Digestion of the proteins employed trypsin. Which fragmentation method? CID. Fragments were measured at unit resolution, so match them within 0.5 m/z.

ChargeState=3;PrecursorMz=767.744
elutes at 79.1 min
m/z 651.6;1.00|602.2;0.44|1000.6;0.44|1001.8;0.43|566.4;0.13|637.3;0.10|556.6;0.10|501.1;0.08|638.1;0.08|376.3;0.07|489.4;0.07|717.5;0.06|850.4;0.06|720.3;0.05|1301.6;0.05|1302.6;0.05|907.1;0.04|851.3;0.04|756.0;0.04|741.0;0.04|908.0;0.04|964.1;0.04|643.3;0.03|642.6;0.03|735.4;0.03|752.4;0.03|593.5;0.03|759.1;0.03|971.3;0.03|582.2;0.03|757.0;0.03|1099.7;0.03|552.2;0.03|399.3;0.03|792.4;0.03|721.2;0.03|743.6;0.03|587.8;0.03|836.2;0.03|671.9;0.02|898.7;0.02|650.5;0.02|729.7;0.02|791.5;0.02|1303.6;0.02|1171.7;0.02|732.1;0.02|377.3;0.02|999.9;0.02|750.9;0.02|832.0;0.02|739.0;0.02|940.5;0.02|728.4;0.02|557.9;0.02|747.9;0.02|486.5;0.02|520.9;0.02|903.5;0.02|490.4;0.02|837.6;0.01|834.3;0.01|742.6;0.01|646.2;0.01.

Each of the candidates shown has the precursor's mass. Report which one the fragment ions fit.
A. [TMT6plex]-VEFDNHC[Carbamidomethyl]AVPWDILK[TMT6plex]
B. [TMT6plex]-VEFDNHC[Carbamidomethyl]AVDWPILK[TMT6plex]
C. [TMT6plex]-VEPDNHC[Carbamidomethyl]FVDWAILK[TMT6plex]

Select A ([TMT6plex]-VEFDNHC[Carbamidomethyl]AVPWDILK[TMT6plex]). Matched b and y ions: 19 for A, 16 for B and 6 for C.

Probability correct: 99%
Peak annotations:
| m/z | ion |
|---|---|
| 376.3 | y1 |
| 377.3 | y1 iso1 |
| 489.4 | y2 |
| 490.4 | y2 iso1 |
| 501.1 | y6++ |
| 566.4 | b7++ |
| 602.2 | b8++ |
| 651.6 | b9++ |
| 717.5 | y4 |
| 720.3 | b4 |
| 721.2 | b4 iso1 |
| 791.5 | y11++ |
| 850.4 | b12++ |
| 907.1 | b13++ |
| 1000.6 | y6 |
| 1099.7 | y7 |
| 1301.6 | b9 |
| 1302.6 | b9 iso1 |